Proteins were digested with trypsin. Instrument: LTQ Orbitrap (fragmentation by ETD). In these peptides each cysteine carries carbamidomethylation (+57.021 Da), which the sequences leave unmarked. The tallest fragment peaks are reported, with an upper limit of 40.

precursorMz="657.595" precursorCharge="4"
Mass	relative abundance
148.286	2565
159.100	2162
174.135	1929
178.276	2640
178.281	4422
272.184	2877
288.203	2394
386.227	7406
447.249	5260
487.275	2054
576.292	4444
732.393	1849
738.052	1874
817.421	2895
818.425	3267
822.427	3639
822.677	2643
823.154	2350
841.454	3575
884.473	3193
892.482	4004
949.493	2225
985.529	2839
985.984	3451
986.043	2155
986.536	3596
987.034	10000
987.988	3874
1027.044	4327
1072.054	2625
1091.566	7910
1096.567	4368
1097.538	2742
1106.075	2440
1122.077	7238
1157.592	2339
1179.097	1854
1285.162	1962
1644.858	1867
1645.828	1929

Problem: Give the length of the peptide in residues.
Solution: Residues: 22.

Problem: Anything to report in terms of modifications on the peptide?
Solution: Negative.

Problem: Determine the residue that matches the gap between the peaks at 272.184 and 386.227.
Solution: Gap of 114.043 observed, consistent with residue mass 114.043 for asparagine (N).

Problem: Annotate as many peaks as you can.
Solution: 288.20 -> y2+, 159.10 -> z1+, 272.18 -> z2+, 386.23 -> z3+, 487.28 -> z4+, 818.43 -> z7+, 884.47 -> z16++, 1027.04 -> z18++, 1091.57 -> z19++, 174.14 -> c1+, 447.25 -> c3+, 576.29 -> c4+, 732.39 -> c5+, 841.45 -> c14++, 949.49 -> c16++, 1122.08 -> c19++, 1179.10 -> c20++

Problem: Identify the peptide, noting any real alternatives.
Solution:
#1 RLCERETPPDALILESPFTNIR [firm, 99%]

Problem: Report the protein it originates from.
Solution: Lysophosphatidylserine lipase ABHD12 (Abhd12, Q99LR1), residues 258 to 279.

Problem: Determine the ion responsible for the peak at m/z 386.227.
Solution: m/z 386.227 is assigned as z3+, that is, the last 3 residues (NIR), charge 1+.

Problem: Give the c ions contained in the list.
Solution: c1, c3, c4, c5, c14, c16, c19 and c20.